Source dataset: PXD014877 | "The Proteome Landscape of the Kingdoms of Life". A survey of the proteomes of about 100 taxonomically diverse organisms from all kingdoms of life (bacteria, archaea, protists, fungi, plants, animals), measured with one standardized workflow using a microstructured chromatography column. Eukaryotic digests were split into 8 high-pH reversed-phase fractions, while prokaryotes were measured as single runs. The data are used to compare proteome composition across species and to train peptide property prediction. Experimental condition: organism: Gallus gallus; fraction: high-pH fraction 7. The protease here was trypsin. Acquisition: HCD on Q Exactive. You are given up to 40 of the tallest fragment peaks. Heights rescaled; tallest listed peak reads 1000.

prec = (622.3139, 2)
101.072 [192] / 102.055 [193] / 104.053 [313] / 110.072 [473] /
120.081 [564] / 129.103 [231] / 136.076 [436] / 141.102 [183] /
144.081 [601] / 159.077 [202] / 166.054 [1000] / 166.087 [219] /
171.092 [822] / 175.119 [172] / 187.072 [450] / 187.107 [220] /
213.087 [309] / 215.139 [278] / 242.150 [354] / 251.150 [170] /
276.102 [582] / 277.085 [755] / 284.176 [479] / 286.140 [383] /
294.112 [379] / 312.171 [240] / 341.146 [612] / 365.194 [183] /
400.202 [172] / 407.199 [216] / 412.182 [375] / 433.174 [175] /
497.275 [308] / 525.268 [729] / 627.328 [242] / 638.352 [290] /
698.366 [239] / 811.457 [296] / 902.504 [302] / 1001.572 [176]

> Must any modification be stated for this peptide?
Yes, report oxidation on M4.

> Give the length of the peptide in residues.
A total of 11 residues.

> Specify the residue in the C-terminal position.
The residue is methionine (M).

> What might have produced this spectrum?
DAVM(ox)LAINHLM
How sure: 99%

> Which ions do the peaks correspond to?
M immonium 104.053, H immonium 110.072, a2 159.077, b2 187.072, b3 286.140, int. INH 365.194, y3 400.202, b4 433.174, y5 627.328, y6 698.366, y7 811.457

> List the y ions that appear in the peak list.
y3, y5, y6 and y7.